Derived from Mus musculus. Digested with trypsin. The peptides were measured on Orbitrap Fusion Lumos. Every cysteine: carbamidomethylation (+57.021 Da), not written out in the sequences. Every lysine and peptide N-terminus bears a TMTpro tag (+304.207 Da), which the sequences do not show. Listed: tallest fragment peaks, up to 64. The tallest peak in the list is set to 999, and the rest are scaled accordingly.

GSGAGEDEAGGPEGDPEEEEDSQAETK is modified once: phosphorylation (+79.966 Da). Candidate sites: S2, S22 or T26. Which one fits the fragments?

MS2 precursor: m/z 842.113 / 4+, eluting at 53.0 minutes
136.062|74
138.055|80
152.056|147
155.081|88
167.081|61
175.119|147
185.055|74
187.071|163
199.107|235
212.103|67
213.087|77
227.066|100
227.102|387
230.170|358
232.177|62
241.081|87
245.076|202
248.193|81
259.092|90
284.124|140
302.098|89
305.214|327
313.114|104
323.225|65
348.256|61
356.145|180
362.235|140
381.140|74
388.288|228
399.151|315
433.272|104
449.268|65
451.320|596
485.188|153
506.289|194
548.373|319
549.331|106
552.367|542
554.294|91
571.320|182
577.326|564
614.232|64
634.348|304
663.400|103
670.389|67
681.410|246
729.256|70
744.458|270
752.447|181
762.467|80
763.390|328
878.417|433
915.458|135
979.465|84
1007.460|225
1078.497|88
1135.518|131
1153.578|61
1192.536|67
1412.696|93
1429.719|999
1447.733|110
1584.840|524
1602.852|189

The peptide is GSGAGEDEAGGPEGDPEEEEDS(ph)QAETK, with the modification on S22. y(2) at 552.367, y(3) at 681.410 and y(4) at 752.447 will fit S22 but will not fit T26. The assignment to S22 agrees with b(4) at 577.326, b(6) at 763.390 and b(7) at 878.417, while the assignment to S2 does not.

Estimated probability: 99%
What each peak is: 212.103 = internal GGP; 284.124 = internal GPE; 302.098 = internal GED; 305.214 = whole tag; 356.145 = internal PEE; 362.235 = b(1); 399.151 = internal PEGD; 449.268 = b(2); 451.320 = y(1); 485.188 = internal PEEE; 506.289 = b(3); 549.331 = a(4); 552.367 = y(2); 577.326 = b(4); 614.232 = internal PEEEE; 634.348 = b(5); 663.400 = y(3)-18; 681.410 = y(3); 729.256 = internal PEEEED; 752.447 = y(4); 763.390 = b(6); 878.417 = b(7); 979.465 = a(8); 1007.460 = b(8); 1078.497 = b(9); 1135.518 = b(10); 1192.536 = b(11)